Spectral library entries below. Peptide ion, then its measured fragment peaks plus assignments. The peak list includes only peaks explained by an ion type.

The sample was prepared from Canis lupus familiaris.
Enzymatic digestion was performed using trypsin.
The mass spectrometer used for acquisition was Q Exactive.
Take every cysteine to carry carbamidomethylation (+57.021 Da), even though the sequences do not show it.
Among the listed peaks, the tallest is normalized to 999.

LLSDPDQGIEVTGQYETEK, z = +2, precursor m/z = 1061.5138
{129.10, 117} "y1-H2O"
{136.08, 120} "immonium Y"
{147.11, 165} "y1"
{199.18, 999} "a2"
{213.09, 598} "DP internal"
{227.18, 570} "b2"
{341.15, 589} "PDQ internal"
{377.20, 316} "y3"
{398.17, 143} "PDQG internal"
{511.25, 117} "PDQGI internal"
{669.31, 326} "y5"
{847.39, 174} "y15(2+)"
{854.38, 531} "y7"
{955.44, 949} "y8"
{1183.55, 801} "y10"
{1353.67, 579} "y12"
{1693.76, 459} "y15"
Confidence: 99%

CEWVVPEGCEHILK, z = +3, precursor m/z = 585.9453
{110.07, 404} "immonium H"
{129.10, 685} "y1-H2O"
{130.09, 316} "y1-NH3"
{133.04, 387} "a1"
{147.11, 487} "y1"
{159.09, 700} "immonium W"
{199.11, 319} "PE-CO internal"
{227.10, 301} "PE internal"
{251.15, 151} "HI internal"
{258.16, 691} "WV-CO internal"
{260.20, 314} "y2"
{262.09, 878} "a2"
{267.11, 61} "EH internal"
{284.12, 61} "PEG internal"
{286.16, 445} "WV internal"
{290.08, 999} "b2"
{380.19, 66} "EHI internal"
{448.16, 131} "a3"
{476.16, 983} "b3"
{484.16, 158} "GCEH internal"
{510.34, 170} "y4"
{541.77, 537} "y9(2+)"
{547.24, 121} "a4"
{575.23, 363} "b4"
{710.25, 583} "PEGCEH internal"
{856.44, 374} "y7"
{985.48, 252} "y8"
{1082.53, 625} "y9"
Confidence: 99%